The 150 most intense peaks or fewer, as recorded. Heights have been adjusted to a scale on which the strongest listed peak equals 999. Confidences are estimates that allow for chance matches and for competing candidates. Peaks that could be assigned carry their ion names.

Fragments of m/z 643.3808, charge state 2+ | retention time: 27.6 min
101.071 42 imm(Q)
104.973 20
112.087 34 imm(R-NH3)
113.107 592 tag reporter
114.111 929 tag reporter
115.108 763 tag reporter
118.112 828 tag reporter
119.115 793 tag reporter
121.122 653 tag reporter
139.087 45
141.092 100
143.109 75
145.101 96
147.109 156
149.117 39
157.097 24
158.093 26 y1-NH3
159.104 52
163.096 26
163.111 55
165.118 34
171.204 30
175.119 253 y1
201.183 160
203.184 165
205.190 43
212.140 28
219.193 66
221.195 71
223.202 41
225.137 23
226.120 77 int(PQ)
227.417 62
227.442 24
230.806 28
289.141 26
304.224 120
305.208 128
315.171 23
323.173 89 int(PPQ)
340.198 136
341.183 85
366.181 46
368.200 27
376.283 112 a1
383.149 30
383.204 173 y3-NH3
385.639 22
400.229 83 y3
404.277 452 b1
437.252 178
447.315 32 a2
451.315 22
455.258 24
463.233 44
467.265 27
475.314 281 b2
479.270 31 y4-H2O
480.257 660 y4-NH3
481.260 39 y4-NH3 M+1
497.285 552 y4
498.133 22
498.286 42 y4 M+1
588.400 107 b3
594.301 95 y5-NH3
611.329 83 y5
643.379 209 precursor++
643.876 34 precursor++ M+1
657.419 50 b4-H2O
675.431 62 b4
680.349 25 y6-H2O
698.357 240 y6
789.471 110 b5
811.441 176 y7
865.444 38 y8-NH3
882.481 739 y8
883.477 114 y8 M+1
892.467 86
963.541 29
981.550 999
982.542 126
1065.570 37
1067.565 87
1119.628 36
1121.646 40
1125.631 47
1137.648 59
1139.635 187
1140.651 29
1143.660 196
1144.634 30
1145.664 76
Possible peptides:
- (itraq8)-VAISNPPQR - 0.99
PTMs: an iTRAQ 8-plex tag on the N-terminus
Elemental formula: C49[13C]7H96N17[15N]O16
Calculated monoisotopic mass: 1284.7457 Da
Precursor error: +1.1 ppm
Cleavages seen: 7 of 8
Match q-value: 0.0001
From protein: Spliceosome associated factor 3, U4/U6 recycling protein (SART3, A0A452FI92)
Protein's organism: Capra hircus
Stretches of unproven order: P7-Q8

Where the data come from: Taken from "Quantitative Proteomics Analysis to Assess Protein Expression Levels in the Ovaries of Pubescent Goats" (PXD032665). The sample was prepared from Capra hircus. The sample: strain: Anhui white goat; material: ovary; itraq mix: prepubertal and pubertal ovaries. The peptides come from proteins digested with trypsin. Instrument for these spectra: Q Exactive HF.